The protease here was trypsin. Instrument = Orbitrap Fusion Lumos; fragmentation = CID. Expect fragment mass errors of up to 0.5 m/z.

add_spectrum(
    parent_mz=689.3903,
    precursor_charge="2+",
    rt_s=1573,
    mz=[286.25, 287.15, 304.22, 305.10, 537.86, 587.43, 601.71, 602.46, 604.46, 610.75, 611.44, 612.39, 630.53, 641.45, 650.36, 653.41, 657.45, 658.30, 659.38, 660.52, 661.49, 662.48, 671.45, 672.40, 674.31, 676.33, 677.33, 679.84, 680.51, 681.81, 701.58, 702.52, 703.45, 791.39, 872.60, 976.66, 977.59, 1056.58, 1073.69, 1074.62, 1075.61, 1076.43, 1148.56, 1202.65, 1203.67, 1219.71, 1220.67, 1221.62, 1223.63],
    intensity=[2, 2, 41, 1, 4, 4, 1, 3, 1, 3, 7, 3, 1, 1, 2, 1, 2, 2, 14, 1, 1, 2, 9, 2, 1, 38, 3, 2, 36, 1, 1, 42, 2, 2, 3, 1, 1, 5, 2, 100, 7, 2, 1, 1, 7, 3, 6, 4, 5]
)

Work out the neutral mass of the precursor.
Take the m/z, subtract 1.00728, multiply what remains by 2, and you get 1376.766 Da.

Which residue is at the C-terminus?
Arginine (R)

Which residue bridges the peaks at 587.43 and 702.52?
The spacing of 115.09 matches aspartate (D), whose residue mass is 115.03.

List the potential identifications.
1. [TMT6plex]-K[TMT6plex]DGLSDER [0.99]

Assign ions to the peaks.
y2 304.22
y6 676.33
y7 791.39
b1 587.43
b2 702.52
b4 872.60
b6 1074.62
b6^2 537.86
b7 1203.67
y2-H2O 286.25
y6-NH3 659.38
b6-H2O 1056.58
precursor-H2O^2 680.51
y6-NH3+i 660.52
y6+i 677.33
b2+i 703.45
b6+i 1075.61

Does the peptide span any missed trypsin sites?
Missed after K1; count 1.

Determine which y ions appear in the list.
y2, y6 and y7.